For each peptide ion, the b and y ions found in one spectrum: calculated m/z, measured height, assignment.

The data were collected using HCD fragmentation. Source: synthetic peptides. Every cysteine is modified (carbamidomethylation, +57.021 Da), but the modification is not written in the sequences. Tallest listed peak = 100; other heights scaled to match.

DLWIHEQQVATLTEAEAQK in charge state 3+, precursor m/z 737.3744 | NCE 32
147.113 13 y1+
229.118 22 b2+
275.171 11 y2+
346.208 26 y3+
388.693 3 y7++
397.695 2 b6++
415.198 20 b3+
445.235 3 y8++
461.725 8 b7++
475.251 18 y4+
525.754 38 b8++
528.282 5 b4+
546.288 37 y5+
575.288 15 b9++
580.812 2 y11++
610.807 5 b10++
661.330 7 b11++
665.341 12 b5+
675.331 35 y6+
708.870 2 y13++
768.396 2 b13++
776.378 100 y7+
794.383 18 b6+
832.918 6 b14++
841.921 3 y15++
889.463 33 y8+
898.463 2 y16++
922.442 31 b7+
990.510 46 y9+
991.503 23 y17++
1032.505 3 b18++
1050.500 68 b8+
1061.547 31 y10+
1149.569 22 b9+
1160.616 5 y11+
1220.606 15 b10+
1321.654 4 b11+
1416.733 2 y13+
1434.738 1 b12+

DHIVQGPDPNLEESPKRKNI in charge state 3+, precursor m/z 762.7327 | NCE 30
253.093 100 b2+
366.177 80 b3+
465.246 26 b4+
593.304 15 b5+
650.326 5 b6+
712.896 75 y12++
755.489 12 y6+
818.936 19 y14++
842.521 14 y7+
847.447 67 y15++
862.405 10 b8+
911.476 21 y16++
961.010 53 y17++
971.563 12 y8+
1017.553 18 y18++
1100.606 11 y9+
1424.786 16 y12+

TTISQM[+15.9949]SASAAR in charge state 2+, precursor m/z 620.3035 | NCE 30
175.119 6 y1+
203.103 41 b2+
246.156 9 y2+
316.187 5 b3+
317.193 12 y3+
403.219 7 b4+
404.225 20 y4+
419.198 8 y8++
462.714 16 y9++
475.262 15 y5+
519.256 33 y10++
531.277 4 b5+
562.294 45 y6+
709.330 46 y7+
837.388 29 y8+
924.420 100 y9+
1037.504 28 y10+

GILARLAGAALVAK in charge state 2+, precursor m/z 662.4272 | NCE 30
147.113 49 y1+
171.113 5 b2+
218.150 100 y2+
284.197 10 b3+
317.218 32 y3+
412.261 16 b9++
430.302 7 y4+
447.780 57 b10++
501.340 4 y5+
504.322 36 b11++
511.335 6 b5+
553.856 10 b12++
589.374 5 b13++
629.398 6 y7+
695.456 8 b7+
700.435 9 y8+
823.515 15 b9+
894.552 62 b10+
1007.636 94 b11+
1106.704 71 b12+
1177.742 45 b13+

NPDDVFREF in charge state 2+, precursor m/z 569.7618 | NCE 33
166.086 31 y1+
212.103 9 b2+
327.130 4 b3+
442.157 3 b4+
451.230 31 y3+
512.740 44 y8++
598.298 100 y4+
697.367 38 y5+
812.394 61 y6+
927.421 69 y7+
1024.473 8 y8+

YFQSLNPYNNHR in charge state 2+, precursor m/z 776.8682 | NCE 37
175.119 20 y1+
311.139 15 b2+
312.178 9 y2+
400.694 10 y6++
426.221 8 y3+
439.198 8 b3+
457.715 2 y7++
526.230 5 b4+
540.264 12 y4+
703.327 6 y5+
800.380 100 y6+
914.423 49 y7+
1027.507 20 y8+
1114.539 42 y9+
1242.597 16 y10+

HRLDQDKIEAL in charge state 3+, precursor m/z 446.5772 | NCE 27
132.102 64 y1+
147.587 3 b2++
203.139 32 y2+
261.643 60 b4++
294.167 8 b2+
325.672 6 b5++
383.186 23 b6++
407.251 5 b3+
445.266 3 y4+
447.233 100 b7++
503.775 35 b8++
522.278 15 b4+
568.296 65 b9++
600.833 4 y10++
603.815 84 b10++
650.337 8 b5+
765.364 26 b6+
893.459 8 b7+

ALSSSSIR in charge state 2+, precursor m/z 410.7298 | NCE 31
175.119 8 y1+
185.128 13 b2+
288.203 1 y2+
375.235 3 y3+
462.267 9 y4+
549.299 17 y5+
636.331 100 y6+
749.415 2 y7+

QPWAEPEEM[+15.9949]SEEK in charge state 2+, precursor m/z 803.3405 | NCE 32
147.113 10 y1+
226.119 2 b2+
276.155 14 y2+
405.198 3 y3+
412.198 6 b3+
492.230 12 y4+
497.705 12 y8++
639.265 9 y5+
739.311 3 y12++
768.308 10 y6+
897.351 5 y7+
994.403 100 y8+
1123.446 14 y9+
1194.483 12 y10+
1380.562 13 y11+

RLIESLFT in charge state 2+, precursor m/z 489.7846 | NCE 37
120.066 58 y1+
267.134 25 y2+
270.192 3 b2+
383.277 9 b3+
512.319 32 b4+
599.351 100 b5+
712.435 98 b6+
859.504 15 b7+

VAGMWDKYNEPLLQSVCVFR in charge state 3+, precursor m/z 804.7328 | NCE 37
171.113 31 b2+
175.119 57 y1+
228.134 56 b3+
322.187 18 y2+
359.175 12 b4+
421.256 11 y3+
581.286 36 y4+
680.355 29 y5+
767.387 85 y6+
895.445 100 y7+
1008.530 61 y8+
1065.482 11 b9+
1121.614 19 y9+
1194.525 21 b10+
1218.666 34 y10+
1461.752 8 y12+

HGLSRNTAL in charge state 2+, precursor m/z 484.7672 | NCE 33
132.102 4 y1+
195.088 27 b2+
203.139 2 y2+
276.156 2 b5++
308.172 4 b3+
333.178 3 b6++
383.701 14 b7++
419.220 18 b8++
574.331 2 y5+
661.363 16 y6+
665.348 1 b6+
774.447 24 y7+
831.468 100 y8+
837.433 2 b8+

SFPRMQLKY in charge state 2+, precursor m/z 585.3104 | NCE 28
182.081 12 y1+
235.108 26 b2+
310.176 29 y2+
374.184 3 b6++
423.260 3 y3+
468.260 51 y7++
488.262 4 b4+
494.773 10 b8++
541.794 5 y8++
619.302 3 b5+
747.361 32 b6+
838.460 3 y6+
860.445 100 b7+
935.513 55 y7+
988.540 12 b8+

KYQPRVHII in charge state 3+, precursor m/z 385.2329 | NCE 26
132.102 19 y1+
245.186 13 y2+
367.737 3 y6++
420.224 2 b3+
431.767 3 y7++
455.256 100 b7++
511.798 19 b8++
513.298 28 y8++
734.467 18 y6+
909.505 6 b7+